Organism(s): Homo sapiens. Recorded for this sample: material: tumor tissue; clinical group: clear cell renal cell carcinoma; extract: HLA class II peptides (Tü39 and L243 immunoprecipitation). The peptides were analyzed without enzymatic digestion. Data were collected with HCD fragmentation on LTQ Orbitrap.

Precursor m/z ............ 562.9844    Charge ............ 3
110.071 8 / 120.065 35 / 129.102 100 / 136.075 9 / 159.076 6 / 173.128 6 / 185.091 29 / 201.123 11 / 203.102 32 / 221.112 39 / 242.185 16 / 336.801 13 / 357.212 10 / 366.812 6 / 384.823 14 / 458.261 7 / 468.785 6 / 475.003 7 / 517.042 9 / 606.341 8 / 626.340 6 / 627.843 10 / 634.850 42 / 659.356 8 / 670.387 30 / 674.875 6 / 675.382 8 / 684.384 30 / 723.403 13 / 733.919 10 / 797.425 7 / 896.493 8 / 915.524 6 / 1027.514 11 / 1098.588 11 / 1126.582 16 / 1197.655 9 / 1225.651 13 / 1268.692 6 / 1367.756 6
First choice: LKDTLTSRPAQGVVTT
Est. probability: 0.99
Theoretical neutral mass: 1685.9312 Da
Intensity explained: 46%
Bond coverage: 9 of 15
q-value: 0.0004
Source protein: Fibronectin (FN1, P02751)
Position in protein: 1886-1901
Annotation:
| m/z | ion |
|---|---|
| 634.850 | b12++ |
| 221.112 | y2 |
| 120.065 | y1 |
| 203.102 | y2-H2O |
| 684.384 | b13++ |
| 242.185 | b2 |
| 201.123 | int VT |
| 1098.588 | y11-H2O |
| 357.212 | b3 |
| 733.919 | b14++ |
| 606.341 | b11++ |
| 675.382 | b13-H2O++ |
| 458.261 | b4 |
| 915.524 | b8 |
| 626.340 | b12-NH3++ |
| 1268.692 | b12 |
| 173.128 | int VT-CO |
| 1367.756 | b13 |